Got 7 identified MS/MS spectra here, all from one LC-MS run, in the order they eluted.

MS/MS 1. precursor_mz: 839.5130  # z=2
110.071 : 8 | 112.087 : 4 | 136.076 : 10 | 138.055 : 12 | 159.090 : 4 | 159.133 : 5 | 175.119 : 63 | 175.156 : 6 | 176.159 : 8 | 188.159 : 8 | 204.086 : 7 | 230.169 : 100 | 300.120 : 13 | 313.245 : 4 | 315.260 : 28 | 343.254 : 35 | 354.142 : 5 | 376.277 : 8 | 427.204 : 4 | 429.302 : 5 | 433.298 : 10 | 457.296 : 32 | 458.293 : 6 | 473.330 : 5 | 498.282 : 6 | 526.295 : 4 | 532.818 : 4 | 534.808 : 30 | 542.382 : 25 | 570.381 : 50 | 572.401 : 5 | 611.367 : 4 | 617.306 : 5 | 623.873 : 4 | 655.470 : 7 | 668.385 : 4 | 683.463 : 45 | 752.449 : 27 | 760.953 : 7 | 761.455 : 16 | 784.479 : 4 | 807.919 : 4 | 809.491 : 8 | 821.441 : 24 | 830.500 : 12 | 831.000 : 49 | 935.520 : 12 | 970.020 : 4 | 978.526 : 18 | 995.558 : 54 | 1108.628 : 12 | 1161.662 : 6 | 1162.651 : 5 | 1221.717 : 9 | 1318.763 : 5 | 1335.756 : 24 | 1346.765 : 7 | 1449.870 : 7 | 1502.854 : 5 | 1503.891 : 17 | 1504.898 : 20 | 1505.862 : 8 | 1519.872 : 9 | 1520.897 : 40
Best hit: (+229.16)-INLIPNK(+229.16)HDR, very strong
Mods: a TMT 6/10/11-plex tag on the N-terminus and a TMT 6/10/11-plex tag on K7
Molecular formula: C69[13C]8H130N20[15N]2O19
Assignments:
110.071 : 8 "Imm-H" | 112.087 : 4 "Imm-R-NH3" | 136.076 : 10 "unassigned" | 138.055 : 12 "unassigned" | 159.090 : 4 "unassigned" | 159.133 : 5 "unassigned" | 175.119 : 63 "y1+" | 175.156 : 6 "unassigned" | 176.159 : 8 "unassigned" | 188.159 : 8 "unassigned" | 204.086 : 7 "unassigned" | 230.169 : 100 "whole tag" | 300.120 : 13 "unassigned" | 313.245 : 4 "unassigned" | 315.260 : 28 "a1+" | 343.254 : 35 "b1+" | 354.142 : 5 "unassigned" | 376.277 : 8 "unassigned" | 427.204 : 4 "y3+" | 429.302 : 5 "a2+" | 433.298 : 10 "unassigned" | 457.296 : 32 "b2+" | 458.293 : 6 "unassigned" | 473.330 : 5 "unassigned" | 498.282 : 6 "y6++" | 526.295 : 4 "unassigned" | 532.818 : 4 "unassigned" | 534.808 : 30 "unassigned" | 542.382 : 25 "a3+" | 570.381 : 50 "b3+" | 572.401 : 5 "unassigned" | 611.367 : 4 "y8++" | 617.306 : 5 "unassigned" | 623.873 : 4 "unassigned" | 655.470 : 7 "a4+" | 668.385 : 4 "y9++" | 683.463 : 45 "b4+" | 752.449 : 27 "b9++" | 760.953 : 7 "unassigned" | 761.455 : 16 "unassigned" | 784.479 : 4 "unassigned" | 807.919 : 4 "unassigned" | 809.491 : 8 "unassigned" | 821.441 : 24 "int PNK(+229.16)HD" | 830.500 : 12 "prec-H2O++" | 831.000 : 49 "prec-NH3++" | 935.520 : 12 "unassigned" | 970.020 : 4 "unassigned" | 978.526 : 18 "y6-NH3+" | 995.558 : 54 "y6+" | 1108.628 : 12 "y7+" | 1161.662 : 6 "unassigned" | 1162.651 : 5 "unassigned" | 1221.717 : 9 "y8+" | 1318.763 : 5 "unassigned" | 1335.756 : 24 "y9+" | 1346.765 : 7 "unassigned" | 1449.870 : 7 "unassigned" | 1502.854 : 5 "unassigned" | 1503.891 : 17 "b9+" | 1504.898 : 20 "b9+ M+1" | 1505.862 : 8 "unassigned" | 1519.872 : 9 "unassigned" | 1520.897 : 40 "unassigned"

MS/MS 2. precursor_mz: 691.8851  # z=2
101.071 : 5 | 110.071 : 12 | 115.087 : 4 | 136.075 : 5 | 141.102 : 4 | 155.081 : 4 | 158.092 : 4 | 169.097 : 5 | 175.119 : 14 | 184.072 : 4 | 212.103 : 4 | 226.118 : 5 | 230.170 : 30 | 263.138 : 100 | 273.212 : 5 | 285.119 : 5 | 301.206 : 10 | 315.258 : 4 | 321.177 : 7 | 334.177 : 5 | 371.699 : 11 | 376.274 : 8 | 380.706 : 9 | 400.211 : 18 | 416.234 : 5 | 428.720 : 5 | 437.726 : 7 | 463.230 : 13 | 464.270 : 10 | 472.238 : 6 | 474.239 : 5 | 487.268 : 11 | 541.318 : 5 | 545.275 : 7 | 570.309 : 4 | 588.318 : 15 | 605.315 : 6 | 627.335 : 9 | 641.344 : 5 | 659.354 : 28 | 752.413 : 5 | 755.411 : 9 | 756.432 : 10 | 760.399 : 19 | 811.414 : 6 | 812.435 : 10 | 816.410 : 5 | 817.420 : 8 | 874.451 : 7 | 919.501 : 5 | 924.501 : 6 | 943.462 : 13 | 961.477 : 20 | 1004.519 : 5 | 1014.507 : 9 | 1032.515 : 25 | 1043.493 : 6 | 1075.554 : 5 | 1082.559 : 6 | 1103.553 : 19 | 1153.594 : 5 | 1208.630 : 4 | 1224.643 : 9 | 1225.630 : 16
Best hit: (+229.16)-AYYPSIVANR, strong
Mods: a TMT 6/10/11-plex tag on the N-terminus
Molecular formula: C61[13C]4H100N15[15N]O17
Assignments:
101.071 : 5 "unassigned" | 110.071 : 12 "unassigned" | 115.087 : 4 "unassigned" | 136.075 : 5 "Imm-Y" | 141.102 : 4 "unassigned" | 155.081 : 4 "unassigned" | 158.092 : 4 "y1-NH3+" | 169.097 : 5 "unassigned" | 175.119 : 14 "y1+" | 184.072 : 4 "unassigned" | 212.103 : 4 "unassigned" | 226.118 : 5 "unassigned" | 230.170 : 30 "whole tag" | 263.138 : 100 "unassigned" | 273.212 : 5 "a1+" | 285.119 : 5 "unassigned" | 301.206 : 10 "b1+" | 315.258 : 4 "unassigned" | 321.177 : 7 "unassigned" | 334.177 : 5 "unassigned" | 371.699 : 11 "unassigned" | 376.274 : 8 "unassigned" | 380.706 : 9 "unassigned" | 400.211 : 18 "unassigned" | 416.234 : 5 "unassigned" | 428.720 : 5 "unassigned" | 437.726 : 7 "unassigned" | 463.230 : 13 "unassigned" | 464.270 : 10 "b2+" | 472.238 : 6 "unassigned" | 474.239 : 5 "unassigned" | 487.268 : 11 "unassigned" | 541.318 : 5 "unassigned" | 545.275 : 7 "unassigned" | 570.309 : 4 "unassigned" | 588.318 : 15 "unassigned" | 605.315 : 6 "unassigned" | 627.335 : 9 "b3+" | 641.344 : 5 "unassigned" | 659.354 : 28 "unassigned" | 752.413 : 5 "unassigned" | 755.411 : 9 "unassigned" | 756.432 : 10 "y7+" | 760.399 : 19 "unassigned" | 811.414 : 6 "b5+" | 812.435 : 10 "unassigned" | 816.410 : 5 "unassigned" | 817.420 : 8 "unassigned" | 874.451 : 7 "unassigned" | 919.501 : 5 "y8+" | 924.501 : 6 "b6+" | 943.462 : 13 "unassigned" | 961.477 : 20 "unassigned" | 1004.519 : 5 "unassigned" | 1014.507 : 9 "unassigned" | 1032.515 : 25 "unassigned" | 1043.493 : 6 "unassigned" | 1075.554 : 5 "unassigned" | 1082.559 : 6 "y9+" | 1103.553 : 19 "unassigned" | 1153.594 : 5 "unassigned" | 1208.630 : 4 "b9+" | 1224.643 : 9 "unassigned" | 1225.630 : 16 "unassigned"

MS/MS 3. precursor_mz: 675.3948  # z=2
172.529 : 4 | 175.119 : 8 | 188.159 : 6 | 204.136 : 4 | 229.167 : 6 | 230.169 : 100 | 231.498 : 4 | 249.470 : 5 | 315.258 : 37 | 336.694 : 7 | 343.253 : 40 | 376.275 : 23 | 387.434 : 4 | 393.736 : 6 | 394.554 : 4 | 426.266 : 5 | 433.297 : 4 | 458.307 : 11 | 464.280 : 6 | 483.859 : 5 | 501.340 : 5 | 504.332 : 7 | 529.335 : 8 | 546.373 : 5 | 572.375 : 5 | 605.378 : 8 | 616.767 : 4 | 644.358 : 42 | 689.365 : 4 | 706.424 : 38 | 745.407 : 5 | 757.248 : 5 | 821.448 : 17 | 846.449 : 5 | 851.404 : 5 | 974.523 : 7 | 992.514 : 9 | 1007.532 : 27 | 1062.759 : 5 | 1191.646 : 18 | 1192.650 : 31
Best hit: (+229.16)-IWDTTQK(+229.16), very strong
Mods: a TMT 6/10/11-plex tag on the N-terminus and a TMT 6/10/11-plex tag on K7
Molecular formula: C56[13C]8H102N12[15N]2O17
From protein: WD repeat-containing protein 1 (WDR1, O93277)
Assignments:
172.529 : 4 "unassigned" | 175.119 : 8 "unassigned" | 188.159 : 6 "unassigned" | 204.136 : 4 "unassigned" | 229.167 : 6 "unassigned" | 230.169 : 100 "whole tag" | 231.498 : 4 "unassigned" | 249.470 : 5 "unassigned" | 315.258 : 37 "a1+" | 336.694 : 7 "unassigned" | 343.253 : 40 "b1+" | 376.275 : 23 "y1+" | 387.434 : 4 "unassigned" | 393.736 : 6 "unassigned" | 394.554 : 4 "unassigned" | 426.266 : 5 "unassigned" | 433.297 : 4 "unassigned" | 458.307 : 11 "unassigned" | 464.280 : 6 "unassigned" | 483.859 : 5 "unassigned" | 501.340 : 5 "a2+" | 504.332 : 7 "y2+" | 529.335 : 8 "b2+" | 546.373 : 5 "unassigned" | 572.375 : 5 "unassigned" | 605.378 : 8 "y3+" | 616.767 : 4 "unassigned" | 644.358 : 42 "b3+" | 689.365 : 4 "unassigned" | 706.424 : 38 "y4+" | 745.407 : 5 "b4+" | 757.248 : 5 "unassigned" | 821.448 : 17 "y5+" | 846.449 : 5 "b5+" | 851.404 : 5 "unassigned" | 974.523 : 7 "b6+" | 992.514 : 9 "unassigned" | 1007.532 : 27 "y6+" | 1062.759 : 5 "unassigned" | 1191.646 : 18 "unassigned" | 1192.650 : 31 "unassigned"

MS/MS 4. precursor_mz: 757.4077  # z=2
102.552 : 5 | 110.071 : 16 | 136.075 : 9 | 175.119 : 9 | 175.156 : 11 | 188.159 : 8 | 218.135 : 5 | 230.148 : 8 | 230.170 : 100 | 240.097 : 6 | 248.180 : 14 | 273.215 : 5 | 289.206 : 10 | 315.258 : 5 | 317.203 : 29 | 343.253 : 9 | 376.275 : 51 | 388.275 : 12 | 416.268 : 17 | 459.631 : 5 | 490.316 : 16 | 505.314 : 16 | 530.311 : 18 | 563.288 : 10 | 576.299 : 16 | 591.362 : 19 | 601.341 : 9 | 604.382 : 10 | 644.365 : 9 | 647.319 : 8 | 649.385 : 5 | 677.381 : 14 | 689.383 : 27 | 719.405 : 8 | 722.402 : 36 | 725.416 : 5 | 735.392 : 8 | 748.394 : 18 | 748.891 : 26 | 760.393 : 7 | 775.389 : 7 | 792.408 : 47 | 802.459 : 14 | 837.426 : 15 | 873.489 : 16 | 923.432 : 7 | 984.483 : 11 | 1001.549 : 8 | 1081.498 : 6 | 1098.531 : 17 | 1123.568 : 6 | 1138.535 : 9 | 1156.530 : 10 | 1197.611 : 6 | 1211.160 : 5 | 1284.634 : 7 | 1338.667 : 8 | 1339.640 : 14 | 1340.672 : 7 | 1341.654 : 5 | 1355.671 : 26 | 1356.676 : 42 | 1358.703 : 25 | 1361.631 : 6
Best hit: (+229.16)-SVNFDMTNK(+229.16), very strong
Mods: a TMT 6/10/11-plex tag on the N-terminus and a TMT 6/10/11-plex tag on K9
Molecular formula: C60[13C]8H110N14[15N]2O20S
From protein: Programmed cell death 6-interacting protein (PDCD6IP, Q5ZJ70)
Assignments:
102.552 : 5 "unassigned" | 110.071 : 16 "unassigned" | 136.075 : 9 "unassigned" | 175.119 : 9 "unassigned" | 175.156 : 11 "unassigned" | 188.159 : 8 "unassigned" | 218.135 : 5 "unassigned" | 230.148 : 8 "unassigned" | 230.170 : 100 "whole tag" | 240.097 : 6 "unassigned" | 248.180 : 14 "unassigned" | 273.215 : 5 "unassigned" | 289.206 : 10 "a1+" | 315.258 : 5 "unassigned" | 317.203 : 29 "b1+" | 343.253 : 9 "unassigned" | 376.275 : 51 "y1+" | 388.275 : 12 "a2+" | 416.268 : 17 "b2+" | 459.631 : 5 "unassigned" | 490.316 : 16 "y2+" | 505.314 : 16 "unassigned" | 530.311 : 18 "b3+" | 563.288 : 10 "unassigned" | 576.299 : 16 "unassigned" | 591.362 : 19 "y3+" | 601.341 : 9 "unassigned" | 604.382 : 10 "unassigned" | 644.365 : 9 "unassigned" | 647.319 : 8 "unassigned" | 649.385 : 5 "a4+" | 677.381 : 14 "b4+" | 689.383 : 27 "unassigned" | 719.405 : 8 "unassigned" | 722.402 : 36 "y4+" | 725.416 : 5 "unassigned" | 735.392 : 8 "unassigned" | 748.394 : 18 "prec-H2O++" | 748.891 : 26 "prec-NH3++" | 760.393 : 7 "unassigned" | 775.389 : 7 "b5-NH3+" | 792.408 : 47 "b5+" | 802.459 : 14 "unassigned" | 837.426 : 15 "y5+" | 873.489 : 16 "unassigned" | 923.432 : 7 "b6+" | 984.483 : 11 "y6+" | 1001.549 : 8 "unassigned" | 1081.498 : 6 "y7-NH3+" | 1098.531 : 17 "y7+" | 1123.568 : 6 "unassigned" | 1138.535 : 9 "b8+" | 1156.530 : 10 "unassigned" | 1197.611 : 6 "y8+" | 1211.160 : 5 "unassigned" | 1284.634 : 7 "unassigned" | 1338.667 : 8 "unassigned" | 1339.640 : 14 "unassigned" | 1340.672 : 7 "unassigned" | 1341.654 : 5 "unassigned" | 1355.671 : 26 "unassigned" | 1356.676 : 42 "unassigned" | 1358.703 : 25 "unassigned" | 1361.631 : 6 "unassigned"

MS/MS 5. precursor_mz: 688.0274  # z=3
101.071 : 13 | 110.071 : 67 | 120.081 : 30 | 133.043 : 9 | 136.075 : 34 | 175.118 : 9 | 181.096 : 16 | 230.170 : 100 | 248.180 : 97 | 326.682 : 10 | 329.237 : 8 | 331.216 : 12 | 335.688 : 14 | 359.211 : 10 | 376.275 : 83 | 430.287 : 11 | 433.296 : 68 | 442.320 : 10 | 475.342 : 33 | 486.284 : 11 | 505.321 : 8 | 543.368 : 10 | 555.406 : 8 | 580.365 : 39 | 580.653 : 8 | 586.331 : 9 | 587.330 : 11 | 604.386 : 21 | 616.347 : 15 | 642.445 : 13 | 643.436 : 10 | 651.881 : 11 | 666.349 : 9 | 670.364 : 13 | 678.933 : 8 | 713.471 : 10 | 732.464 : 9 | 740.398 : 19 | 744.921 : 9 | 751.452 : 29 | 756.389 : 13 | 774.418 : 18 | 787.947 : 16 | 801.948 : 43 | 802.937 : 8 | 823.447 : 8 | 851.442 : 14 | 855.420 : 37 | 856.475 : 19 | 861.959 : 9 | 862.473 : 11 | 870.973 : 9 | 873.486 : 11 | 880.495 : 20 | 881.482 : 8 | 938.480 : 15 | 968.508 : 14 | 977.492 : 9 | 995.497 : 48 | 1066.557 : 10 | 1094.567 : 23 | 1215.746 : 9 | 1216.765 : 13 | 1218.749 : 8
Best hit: (+229.16)-AGQTTYSGVIDC(+57.02)FGK(+229.16), very strong
Mods: a TMT 6/10/11-plex tag on the N-terminus, carbamidomethylation on C12 and a TMT 6/10/11-plex tag on K15
Molecular formula: C85[13C]8H146N20[15N]2O28S
From protein: Solute carrier family 25 member 12 (SLC25A12, A0A8V0ZPU4)
Assignments:
101.071 : 13 "Imm-Q" | 110.071 : 67 "unassigned" | 120.081 : 30 "Imm-F" | 133.043 : 9 "Imm-C(cam)" | 136.075 : 34 "Imm-Y" | 175.118 : 9 "unassigned" | 181.096 : 16 "unassigned" | 230.170 : 100 "whole tag" | 248.180 : 97 "unassigned" | 326.682 : 10 "unassigned" | 329.237 : 8 "unassigned" | 331.216 : 12 "unassigned" | 335.688 : 14 "unassigned" | 359.211 : 10 "unassigned" | 376.275 : 83 "y1+" | 430.287 : 11 "unassigned" | 433.296 : 68 "y2+" | 442.320 : 10 "unassigned" | 475.342 : 33 "unassigned" | 486.284 : 11 "b3+" | 505.321 : 8 "unassigned" | 543.368 : 10 "unassigned" | 555.406 : 8 "unassigned" | 580.365 : 39 "y3+" | 580.653 : 8 "unassigned" | 586.331 : 9 "unassigned" | 587.330 : 11 "b4+" | 604.386 : 21 "unassigned" | 616.347 : 15 "unassigned" | 642.445 : 13 "unassigned" | 643.436 : 10 "unassigned" | 651.881 : 11 "unassigned" | 666.349 : 9 "unassigned" | 670.364 : 13 "b5-H2O+" | 678.933 : 8 "unassigned" | 713.471 : 10 "unassigned" | 732.464 : 9 "unassigned" | 740.398 : 19 "y4+" | 744.921 : 9 "unassigned" | 751.452 : 29 "unassigned" | 756.389 : 13 "unassigned" | 774.418 : 18 "unassigned" | 787.947 : 16 "unassigned" | 801.948 : 43 "unassigned" | 802.937 : 8 "unassigned" | 823.447 : 8 "a6+" | 851.442 : 14 "b6+" | 855.420 : 37 "y5+" | 856.475 : 19 "unassigned" | 861.959 : 9 "unassigned" | 862.473 : 11 "unassigned" | 870.973 : 9 "unassigned" | 873.486 : 11 "unassigned" | 880.495 : 20 "unassigned" | 881.482 : 8 "unassigned" | 938.480 : 15 "b7+" | 968.508 : 14 "y6+" | 977.492 : 9 "b8-H2O+" | 995.497 : 48 "b8+" | 1066.557 : 10 "unassigned" | 1094.567 : 23 "b9+" | 1215.746 : 9 "unassigned" | 1216.765 : 13 "unassigned" | 1218.749 : 8 "unassigned"

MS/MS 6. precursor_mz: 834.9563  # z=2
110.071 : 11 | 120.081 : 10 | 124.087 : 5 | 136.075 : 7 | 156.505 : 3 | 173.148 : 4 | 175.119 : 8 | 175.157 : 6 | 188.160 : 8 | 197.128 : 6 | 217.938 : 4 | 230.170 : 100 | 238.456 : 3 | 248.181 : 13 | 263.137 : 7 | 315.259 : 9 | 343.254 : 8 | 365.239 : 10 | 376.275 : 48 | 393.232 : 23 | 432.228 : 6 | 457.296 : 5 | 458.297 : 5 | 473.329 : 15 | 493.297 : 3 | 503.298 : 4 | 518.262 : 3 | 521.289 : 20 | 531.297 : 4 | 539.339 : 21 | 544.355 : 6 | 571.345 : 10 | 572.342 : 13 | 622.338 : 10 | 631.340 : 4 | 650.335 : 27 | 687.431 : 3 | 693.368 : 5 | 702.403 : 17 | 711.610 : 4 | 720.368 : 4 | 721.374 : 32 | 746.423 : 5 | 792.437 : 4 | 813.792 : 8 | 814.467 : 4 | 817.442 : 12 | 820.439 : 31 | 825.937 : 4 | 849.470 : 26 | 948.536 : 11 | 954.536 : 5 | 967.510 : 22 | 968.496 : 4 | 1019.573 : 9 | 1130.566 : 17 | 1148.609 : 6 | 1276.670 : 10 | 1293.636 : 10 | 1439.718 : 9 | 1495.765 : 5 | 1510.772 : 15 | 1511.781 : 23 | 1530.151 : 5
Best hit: (+229.16)-YQEAVFYYK(+229.16), very strong
Mods: a TMT 6/10/11-plex tag on the N-terminus and a TMT 6/10/11-plex tag on K9
Molecular formula: C76[13C]8H119N13[15N]2O20
From protein: Calpain 7 (CAPN7, A0A8V0Z0N6)
Assignments:
110.071 : 11 "unassigned" | 120.081 : 10 "Imm-F" | 124.087 : 5 "unassigned" | 136.075 : 7 "Imm-Y" | 156.505 : 3 "unassigned" | 173.148 : 4 "unassigned" | 175.119 : 8 "unassigned" | 175.157 : 6 "unassigned" | 188.160 : 8 "unassigned" | 197.128 : 6 "unassigned" | 217.938 : 4 "unassigned" | 230.170 : 100 "whole tag" | 238.456 : 3 "unassigned" | 248.181 : 13 "unassigned" | 263.137 : 7 "unassigned" | 315.259 : 9 "unassigned" | 343.254 : 8 "unassigned" | 365.239 : 10 "a1+" | 376.275 : 48 "y1+" | 393.232 : 23 "b1+" | 432.228 : 6 "unassigned" | 457.296 : 5 "unassigned" | 458.297 : 5 "unassigned" | 473.329 : 15 "unassigned" | 493.297 : 3 "a2+" | 503.298 : 4 "unassigned" | 518.262 : 3 "unassigned" | 521.289 : 20 "b2+" | 531.297 : 4 "unassigned" | 539.339 : 21 "y2+" | 544.355 : 6 "unassigned" | 571.345 : 10 "unassigned" | 572.342 : 13 "unassigned" | 622.338 : 10 "a3+" | 631.340 : 4 "unassigned" | 650.335 : 27 "b3+" | 687.431 : 3 "unassigned" | 693.368 : 5 "unassigned" | 702.403 : 17 "y3+" | 711.610 : 4 "unassigned" | 720.368 : 4 "unassigned" | 721.374 : 32 "b4+" | 746.423 : 5 "unassigned" | 792.437 : 4 "unassigned" | 813.792 : 8 "unassigned" | 814.467 : 4 "unassigned" | 817.442 : 12 "unassigned" | 820.439 : 31 "b5+" | 825.937 : 4 "unassigned" | 849.470 : 26 "y4+" | 948.536 : 11 "y5+" | 954.536 : 5 "unassigned" | 967.510 : 22 "b6+" | 968.496 : 4 "unassigned" | 1019.573 : 9 "y6+" | 1130.566 : 17 "b7+" | 1148.609 : 6 "y7+" | 1276.670 : 10 "y8+" | 1293.636 : 10 "b8+" | 1439.718 : 9 "unassigned" | 1495.765 : 5 "unassigned" | 1510.772 : 15 "unassigned" | 1511.781 : 23 "unassigned" | 1530.151 : 5 "unassigned"

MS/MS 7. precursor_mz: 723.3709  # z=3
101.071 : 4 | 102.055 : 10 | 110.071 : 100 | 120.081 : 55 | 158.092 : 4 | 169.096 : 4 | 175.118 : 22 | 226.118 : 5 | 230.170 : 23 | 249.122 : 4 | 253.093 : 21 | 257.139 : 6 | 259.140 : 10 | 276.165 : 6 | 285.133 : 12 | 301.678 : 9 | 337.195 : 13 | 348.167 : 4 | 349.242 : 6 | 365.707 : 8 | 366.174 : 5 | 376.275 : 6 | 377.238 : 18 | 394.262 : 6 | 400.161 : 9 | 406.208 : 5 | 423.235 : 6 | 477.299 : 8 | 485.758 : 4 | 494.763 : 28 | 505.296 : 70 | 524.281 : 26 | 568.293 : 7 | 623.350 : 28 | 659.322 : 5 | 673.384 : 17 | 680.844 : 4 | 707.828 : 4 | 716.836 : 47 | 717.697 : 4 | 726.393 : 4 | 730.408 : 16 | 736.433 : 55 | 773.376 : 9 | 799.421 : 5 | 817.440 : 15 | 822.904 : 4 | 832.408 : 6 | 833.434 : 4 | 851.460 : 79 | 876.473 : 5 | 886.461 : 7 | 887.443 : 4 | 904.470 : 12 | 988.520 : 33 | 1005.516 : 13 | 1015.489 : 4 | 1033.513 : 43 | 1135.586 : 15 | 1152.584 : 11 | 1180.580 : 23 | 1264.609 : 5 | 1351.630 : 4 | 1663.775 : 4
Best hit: (+229.16)-FQPAGSSEFHDLVTFTR, very strong
Mods: a TMT 6/10/11-plex tag on the N-terminus
Molecular formula: C96[13C]4H147N24[15N]O29
From protein: Immunoglobulin superfamily member 3 (IGSF3, A0A8V0XZV7)
Assignments:
101.071 : 4 "Imm-Q" | 102.055 : 10 "Imm-E" | 110.071 : 100 "Imm-H" | 120.081 : 55 "Imm-F" | 158.092 : 4 "y1-NH3+" | 169.096 : 4 "int PA" | 175.118 : 22 "y1+" | 226.118 : 5 "int QP" | 230.170 : 23 "whole tag" | 249.122 : 4 "int TF" | 253.093 : 21 "int HD" | 257.139 : 6 "int FH-CO" | 259.140 : 10 "y2-NH3+" | 276.165 : 6 "y2+" | 285.133 : 12 "int FH" | 301.678 : 9 "unassigned" | 337.195 : 13 "unassigned" | 348.167 : 4 "unassigned" | 349.242 : 6 "a1+" | 365.707 : 8 "unassigned" | 366.174 : 5 "int HDL" | 376.275 : 6 "unassigned" | 377.238 : 18 "b1+" | 394.262 : 6 "unassigned" | 400.161 : 9 "int FHD" | 406.208 : 5 "y3-NH3+" | 423.235 : 6 "y3+" | 477.299 : 8 "a2+" | 485.758 : 4 "y8-H2O++" | 494.763 : 28 "y8++" | 505.296 : 70 "b2+" | 524.281 : 26 "y4+" | 568.293 : 7 "y9++" | 623.350 : 28 "y5+" | 659.322 : 5 "b10++" | 673.384 : 17 "b4+" | 680.844 : 4 "unassigned" | 707.828 : 4 "b11-H2O++" | 716.836 : 47 "b11++" | 717.697 : 4 "prec-NH3+++" | 726.393 : 4 "unassigned" | 730.408 : 16 "b5+" | 736.433 : 55 "y6+" | 773.376 : 9 "b12++" | 799.421 : 5 "b6-H2O+" | 817.440 : 15 "b6+" | 822.904 : 4 "b13++" | 832.408 : 6 "y15++" | 833.434 : 4 "unassigned" | 851.460 : 79 "y7+" | 876.473 : 5 "a7+" | 886.461 : 7 "b7-H2O+" | 887.443 : 4 "b7-NH3+" | 904.470 : 12 "b7+" | 988.520 : 33 "y8+" | 1005.516 : 13 "a8+" | 1015.489 : 4 "unassigned" | 1033.513 : 43 "b8+" | 1135.586 : 15 "y9+" | 1152.584 : 11 "a9+" | 1180.580 : 23 "b9+" | 1264.609 : 5 "unassigned" | 1351.630 : 4 "unassigned" | 1663.775 : 4 "unassigned"

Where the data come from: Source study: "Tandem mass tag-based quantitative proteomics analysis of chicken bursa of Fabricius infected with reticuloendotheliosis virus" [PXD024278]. Species sampled: Gallus gallus. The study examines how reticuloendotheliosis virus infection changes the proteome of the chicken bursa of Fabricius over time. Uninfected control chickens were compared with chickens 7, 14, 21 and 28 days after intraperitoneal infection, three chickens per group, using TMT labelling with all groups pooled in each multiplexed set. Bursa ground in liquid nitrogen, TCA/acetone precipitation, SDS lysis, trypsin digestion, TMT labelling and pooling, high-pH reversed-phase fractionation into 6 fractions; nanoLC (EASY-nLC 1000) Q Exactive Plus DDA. Sample details: strain: specific-pathogen-free chicken; material: bursa of Fabricius; fraction: 5. Digested with trypsin. The spectra come from Q Exactive Plus, and fragmentation was by HCD.